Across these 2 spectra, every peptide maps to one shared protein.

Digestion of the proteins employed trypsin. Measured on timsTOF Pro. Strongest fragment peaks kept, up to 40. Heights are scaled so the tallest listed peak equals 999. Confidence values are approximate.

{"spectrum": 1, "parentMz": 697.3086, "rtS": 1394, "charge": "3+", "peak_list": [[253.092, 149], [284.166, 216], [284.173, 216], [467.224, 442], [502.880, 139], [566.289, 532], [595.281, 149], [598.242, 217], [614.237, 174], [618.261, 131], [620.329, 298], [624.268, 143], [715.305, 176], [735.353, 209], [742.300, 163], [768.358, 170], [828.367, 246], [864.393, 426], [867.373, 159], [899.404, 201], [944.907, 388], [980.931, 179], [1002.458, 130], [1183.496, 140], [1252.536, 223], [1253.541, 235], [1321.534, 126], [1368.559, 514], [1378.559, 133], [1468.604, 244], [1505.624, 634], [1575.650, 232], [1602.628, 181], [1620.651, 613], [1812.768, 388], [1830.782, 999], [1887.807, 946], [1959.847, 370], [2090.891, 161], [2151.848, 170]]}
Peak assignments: 284.173 = y(2) +HK, 620.329 = y(5) +QAH, 735.353 = y(6) +D, 864.393 = y(7) +E, 1253.541 = y(10) +HDH, 1368.559 = y(11) +D, 1505.624 = y(12) +H, 1620.651 = y(13) +D, 867.373 = y(14)^2+ +L, 1830.782 = y(15) +P, 1887.807 = y(16) +G, 618.261 = y(10)-18^2+, 1602.628 = y(13)-18, 1812.768 = y(15)-18, 253.092 = internal DH
Ranking:
- MAGPLDHDHDHEDQAHHK (90%)

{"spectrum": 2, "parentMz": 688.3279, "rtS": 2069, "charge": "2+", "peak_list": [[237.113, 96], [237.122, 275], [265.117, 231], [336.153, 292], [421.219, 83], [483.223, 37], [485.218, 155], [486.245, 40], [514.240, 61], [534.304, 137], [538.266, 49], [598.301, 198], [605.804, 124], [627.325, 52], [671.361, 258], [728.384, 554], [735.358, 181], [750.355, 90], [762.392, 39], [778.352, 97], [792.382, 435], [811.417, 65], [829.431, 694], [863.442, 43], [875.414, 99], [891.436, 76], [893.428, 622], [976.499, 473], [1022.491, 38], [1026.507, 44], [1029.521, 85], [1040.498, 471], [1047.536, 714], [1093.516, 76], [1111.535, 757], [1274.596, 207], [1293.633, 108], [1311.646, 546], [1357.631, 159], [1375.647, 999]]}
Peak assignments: 485.218 = y(3) +YM(+15.99)R, 598.301 = y(4) +I, 735.358 = y(5) +H, 792.382 = y(6) +G, 893.428 = y(7) +T, 1040.498 = y(8) +F, 1111.535 = y(9) +A, 1274.596 = y(10) +Y, 265.117 = b(2) +TY, 336.153 = b(3) +A, 483.223 = b(4) +F, 778.352 = b(7) +TGH, 891.436 = b(8) +I, 421.219 = y(3)-64, 534.304 = y(4)-64, 671.361 = y(5)-64, 728.384 = y(6)-64, 829.431 = y(7)-64, 875.414 = y(7)-18, 976.499 = y(8)-64, 1022.491 = y(8)-18, 1047.536 = y(9)-64, 1093.516 = y(9)-18, 237.122 = a(2), 750.355 = a(7), 863.442 = a(8), 1375.647 = prec
Ranking:
- TYAFTGHIYM(+15.99)R (99%)

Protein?
Hemopexin (hpxb, A0A674EBN8, Salmo trutta).

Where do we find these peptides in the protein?
MAGPLDHDHDHEDQAHHK (27-44), TYAFTGHIYMR (272-282).

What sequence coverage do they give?
29 of its 444 residues (7%).